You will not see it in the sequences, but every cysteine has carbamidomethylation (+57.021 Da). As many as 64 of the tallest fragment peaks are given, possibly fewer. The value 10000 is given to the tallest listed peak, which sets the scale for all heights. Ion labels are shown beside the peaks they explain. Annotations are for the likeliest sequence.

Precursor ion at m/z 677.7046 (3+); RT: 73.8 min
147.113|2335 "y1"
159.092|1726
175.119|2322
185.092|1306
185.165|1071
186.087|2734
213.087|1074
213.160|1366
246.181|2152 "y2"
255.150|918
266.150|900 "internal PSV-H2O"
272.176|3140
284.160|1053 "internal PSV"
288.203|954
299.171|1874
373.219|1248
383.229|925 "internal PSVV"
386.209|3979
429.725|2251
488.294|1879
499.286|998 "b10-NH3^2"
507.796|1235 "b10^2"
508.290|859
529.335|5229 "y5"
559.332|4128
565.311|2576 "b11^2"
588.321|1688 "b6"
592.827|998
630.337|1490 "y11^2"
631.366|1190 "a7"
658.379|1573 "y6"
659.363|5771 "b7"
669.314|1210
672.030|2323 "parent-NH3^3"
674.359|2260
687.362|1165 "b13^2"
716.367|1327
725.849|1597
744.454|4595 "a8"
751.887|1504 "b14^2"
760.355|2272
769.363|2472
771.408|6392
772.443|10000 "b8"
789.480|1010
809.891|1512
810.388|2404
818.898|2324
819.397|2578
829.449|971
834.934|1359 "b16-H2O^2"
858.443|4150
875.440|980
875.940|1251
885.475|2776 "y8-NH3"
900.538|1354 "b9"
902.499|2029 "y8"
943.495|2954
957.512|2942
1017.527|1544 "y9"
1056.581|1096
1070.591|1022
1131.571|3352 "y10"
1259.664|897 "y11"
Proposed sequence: GRVFAGAIKNDMLEPSVVK
Probability correct: 0.99
Chemical formula: C90H151N25O26S
Intensity explained: 45%
Bond coverage: 10 of 18
Source protein: FAS1 domain-containing protein (NEMVEDRAFT_v1g170371, A7SGF7)
Protein positions: 45-63
Protein's organism: Nematostella vectensis
Neutral mass: 2030.092 Da
Residues whose order the peaks leave open: G1-G6, M12-L13, P15-V17

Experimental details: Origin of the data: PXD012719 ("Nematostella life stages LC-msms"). The sample is from Nematostella vectensis. Digestion was done with trypsin. The instrument in this experiment was Q Exactive; ions were fragmented by HCD.